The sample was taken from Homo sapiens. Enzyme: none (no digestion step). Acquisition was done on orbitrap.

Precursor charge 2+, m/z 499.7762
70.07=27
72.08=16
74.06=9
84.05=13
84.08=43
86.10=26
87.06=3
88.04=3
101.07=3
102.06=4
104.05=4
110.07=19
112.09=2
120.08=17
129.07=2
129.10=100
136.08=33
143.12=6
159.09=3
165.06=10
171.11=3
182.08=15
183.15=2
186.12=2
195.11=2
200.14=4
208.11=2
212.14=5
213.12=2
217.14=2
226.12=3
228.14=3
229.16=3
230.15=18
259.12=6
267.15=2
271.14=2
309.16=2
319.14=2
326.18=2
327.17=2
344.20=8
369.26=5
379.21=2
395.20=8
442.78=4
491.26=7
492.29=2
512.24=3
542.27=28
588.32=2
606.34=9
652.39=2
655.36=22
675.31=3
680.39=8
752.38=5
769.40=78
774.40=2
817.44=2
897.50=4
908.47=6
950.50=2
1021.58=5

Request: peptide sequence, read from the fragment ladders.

For the precursor at m/z 499.7762 in charge state 2+, the neutral mass is 997.538 Da.

Stepping through the y ions from the C-terminus, beginning from water plus a proton (19.018):
y1 182.08: +163.06 = Y
y3 395.20: +213.12 = perhaps G + R, or N + V (order unknown)
y4 542.27: +147.07 = F
y5 655.36: +113.09 = L/I
y6 769.40: +114.04 = N
y7 897.50: +128.10 = K
MH+ minus the last y ion: 101.05 = T

The b-ion series, read from the N-terminus, with a start of 1.007 (one proton):
b2 230.15: +229.14 = perhaps K + T (order unknown)
b3 344.20: +114.05 = N

Partial sequence: TKNLF<gap 213.12>Y. Leu and Ile weigh the same, so both are written L.

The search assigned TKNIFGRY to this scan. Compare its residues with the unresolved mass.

213.12 Da is GR, whose residues add up to 213.123.
Whole peptide: calculated 997.535 Da, measured 997.538.

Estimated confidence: high, 99%
Identified fragments: 74.06 is a1, 84.08 is K-17 immonium, 86.10 is L/I immonium, 87.06 is N immonium, 112.09 is R-17 immonium, 120.08 is F immonium, 136.08 is Y immonium, 182.08 is y1, 200.14 is int NI-28, 212.14 is b2-18, 213.12 is b2-17, 228.14 is int NI, 230.15 is b2, 326.18 is b3-18, 327.17 is b3-17, 344.20 is b3, 395.20 is y3, 542.27 is y4, 655.36 is y5, 752.38 is y6-17, 769.40 is y6, 897.50 is y7